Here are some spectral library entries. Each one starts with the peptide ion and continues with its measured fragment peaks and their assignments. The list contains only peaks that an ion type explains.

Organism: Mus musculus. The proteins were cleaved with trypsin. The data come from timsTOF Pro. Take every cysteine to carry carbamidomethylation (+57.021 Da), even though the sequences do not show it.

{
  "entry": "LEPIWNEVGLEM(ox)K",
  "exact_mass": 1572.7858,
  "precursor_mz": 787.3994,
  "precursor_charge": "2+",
  "m_z": [423.191, 453.268, 593.295, 639.358, 657.339, 692.364, 739.374, 821.406, 882.443, 935.449, 1038.518, 1121.532, 1267.661, 1314.650, 1331.674, 1460.728],
  "intensity": [14, 14, 72, 38, 31, 46, 14, 42, 16, 76, 16, 135, 103, 15, 999, 47],
  "assignment": ["y3", "b4", "y5", "b5", "y11-H2O++", "y6", "internal-PIWNEV", "y7", "b7", "y8", "b9", "y9", "y11-CH4SO", "y11-NH3", "y11", "y12"]
}
Confidence in the match: 99%